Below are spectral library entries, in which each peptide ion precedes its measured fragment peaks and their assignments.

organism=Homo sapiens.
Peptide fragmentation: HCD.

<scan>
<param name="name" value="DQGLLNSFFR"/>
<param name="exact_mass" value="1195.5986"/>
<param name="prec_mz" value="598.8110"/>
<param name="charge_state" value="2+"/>
<mz>110.072 115.051 120.081 129.066 129.103 133.061 136.076 175.120 181.061 184.073 199.072 209.057 210.041 216.099 226.083 227.067 228.135 244.094 266.078 283.105 284.011 284.089 299.173 301.116 305.162 305.993 313.025 315.167 322.189 343.162 351.167 367.233 369.179 379.162 386.206 397.174 414.198 454.976 464.961 465.957 469.260 480.967 490.963 504.977 532.291 556.291 564.272 572.781 581.292 581.795 652.328 653.308 670.334 671.433 742.455 765.414 766.395 783.419 794.383 855.545 896.503 936.505 953.525 955.580</mz>
<rel_int>1 1 6 4 4 31 2 10 4 2 1 6 1 2 7 17 1 41 6 5 6 10 1 50 2 2 5 2 7 1 4 1 6 3 9 4 7 15 4 1 7 1 2 1 1 19 1 2 2 2 1 8 49 2 5 1 7 78 1 6 14 5 100 1</rel_int>
<annotation>"" "" "imm F" "" "" "" "" "y1" "" "" "" "" "" "a2" "b2-H2O" "b2-NH3" "internal LN" "b2" "" "b3-H2O" "" "b3-NH3" "internal QGL" "b3" "y2-NH3" "" "" "internal LNS" "y2" "" "" "" "" "" "a4" "b4-NH3" "b4" "" "" "" "y3" "" "" "" "y9-H2O++" "y4" "" "" "" "" "y5-H2O" "y5-NH3" "y5" "" "" "y6-H2O" "y6-NH3" "y6" "" "" "y7" "y8-NH3" "y8" ""</annotation>
</scan>
Conf.: very strong

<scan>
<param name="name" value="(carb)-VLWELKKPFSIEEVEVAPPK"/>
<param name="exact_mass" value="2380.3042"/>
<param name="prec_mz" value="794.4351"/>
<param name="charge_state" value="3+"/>
<mz>102.056 115.087 120.082 129.103 130.066 130.087 133.044 136.076 143.082 143.119 147.114 155.083 157.135 171.114 173.129 183.114 183.151 185.166 201.125 211.145 217.135 226.119 226.157 229.119 243.136 244.166 254.152 256.167 287.137 303.202 314.151 332.161 341.181 341.220 341.262 354.214 400.224 412.256 574.304 602.318 640.375 685.371 693.671 703.335 739.438 774.345 868.468 871.951 874.439 877.447 878.462 936.449 940.520 941.518 944.535 989.472 993.491 997.515 1039.509 1064.062 1093.043 1136.564 1197.621 1214.589</mz>
<rel_int>4 10 25 20 5 11 4 8 9 4 17 9 4 4 22 11 5 9 18 12 12 4 8 5 4 17 5 28 9 4 4 13 5 100 5 5 3 10 4 12 7 10 8 4 10 4 12 4 4 4 4 4 9 10 4 9 5 14 4 9 4 4 4 4</rel_int>
<annotation>"imm E" "a1" "imm F" "y1-H2O" "" "y1-NH3" "" "" "b1" "" "y1" "" "" "y3++" "internal SI-CO" "internal SI-H2O" "" "" "internal SI" "" "" "" "y2-H2O" "internal EV" "internal EL" "y2" "" "b2" "" "" "internal PFS-H2O" "internal PFS" "" "y3" "" "" "" "y4" "" "" "y6" "" "" "internal PFSIEE" "y7" "" "y8" "" "" "" "" "" "" "" "" "" "" "y9" "" "" "" "" "" ""</annotation>
</scan>
Conf.: strong

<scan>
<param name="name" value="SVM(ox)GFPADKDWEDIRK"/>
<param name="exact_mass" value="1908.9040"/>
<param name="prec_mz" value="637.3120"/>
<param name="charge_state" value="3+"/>
<mz>120.082 129.103 136.077 159.114 175.121 187.109 199.182 205.066 227.104 228.136 231.114 249.126 277.121 284.125 288.205 324.139 334.147 352.135 412.221 416.301 446.240 458.238 510.241 521.785 522.286 527.251 531.332 545.292 553.946 559.322 575.280 579.800 602.805 615.983 622.804 660.372 677.848 678.347 686.852 693.833 701.832 702.337 745.914 746.417 750.346 750.842 751.353 758.858 759.359 760.377 777.914 788.898 798.373 815.392 815.906 830.417 846.453 862.417 957.407 961.479 1042.559 1043.571 1089.576 1372.699</mz>
<rel_int>17 25 6 62 8 21 5 14 4 4 8 17 7 6 9 7 5 25 6 35 10 5 7 11 26 6 6 5 9 8 10 7 4 7 8 8 5 6 100 4 4 9 12 14 4 8 5 10 24 12 23 29 5 4 11 18 16 41 11 12 6 10 7 12</rel_int>
<annotation>"imm F" "y1-H2O" "" "a2" "" "b2" "" "internal M(ox)G" "" "" "" "" "" "internal PAD" "" "" "b3" "internal M(ox)GF" "internal PADK" "y3" "" "" "" "" "" "internal PADKD" "y4" "y8++" "" "" "y14+++" "" "y9++" "precursor-CH4SO+++" "" "y5" "y11-H2O++" "y11-H2O++ 13C" "y11++" "" "" "" "" "" "" "" "" "" "" "" "" "y13++" "" "" "" "y14-CH4SO++" "y6" "y14++" "" "y7" "" "" "y8" "y11"</annotation>
</scan>
Conf.: very strong